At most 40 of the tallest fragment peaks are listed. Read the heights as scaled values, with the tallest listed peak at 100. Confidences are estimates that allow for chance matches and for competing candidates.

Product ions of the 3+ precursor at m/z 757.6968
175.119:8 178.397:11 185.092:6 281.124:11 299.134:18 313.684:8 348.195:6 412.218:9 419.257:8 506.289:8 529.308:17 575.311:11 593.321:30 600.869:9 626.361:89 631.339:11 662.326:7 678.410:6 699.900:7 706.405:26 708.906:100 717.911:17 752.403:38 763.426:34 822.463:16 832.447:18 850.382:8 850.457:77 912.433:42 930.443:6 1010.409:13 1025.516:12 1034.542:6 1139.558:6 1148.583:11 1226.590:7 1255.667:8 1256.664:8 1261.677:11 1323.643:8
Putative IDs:
#1 [+304.2071]-NSSLGSPSNLC[+57.0215]GS[+79.9663]PPGSIR (confidence 0.99)
Modified residues: a TMTpro tag on the N-terminus, carbamidomethylation on C11 and phosphorylation on S13; Theoretical neutral mass: 2270.0687 Da; Error: -0.1 ppm; Share of listed intensity explained: 77%; Bonds covered: 13 of 18; From protein: RING finger protein unkempt homolog (UNK, Q9C0B0); Protein positions: 373-391; Taxon: Homo sapiens; Order not shown by the fragments: P7-S8, G12-S13, P15-I18
Assigned peaks: 626.361 -> y6, 850.457 -> b6, 912.433 -> y9-H3PO4, 752.403 -> y8-H3PO4, 763.426 -> b5, 593.321 -> b3, 706.405 -> b4, 299.134 -> PSN internal, 832.447 -> b6-H2O, 529.308 -> y5, 822.463 -> a6, 1010.409 -> y9, 1025.516 -> y10-H3PO4, 281.124 -> PSN-H2O internal, 575.311 -> b3-H2O, 1261.677 -> b10, 1148.583 -> b9, 412.218 -> PSNL internal, 175.119 -> y1, 506.289 -> b2, 1323.643 -> y13-H3PO4, 850.382 -> y8, 419.257 -> b1, 313.684 -> y6++, 662.326 -> y13-H3PO4++, 1226.590 -> y12-H3PO4, 678.410 -> a4, 185.092 -> SP internal, 348.195 -> y7-H3PO4++, 1139.558 -> y11-H3PO4, 1034.542 -> b8

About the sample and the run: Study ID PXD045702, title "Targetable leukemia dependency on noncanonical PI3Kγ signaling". Derived from Homo sapiens. The sample: extract: phosphopeptide enrichment (Fe-NTA). Digestion: trypsin. Spectra were recorded on Orbitrap Fusion Lumos using HCD fragmentation.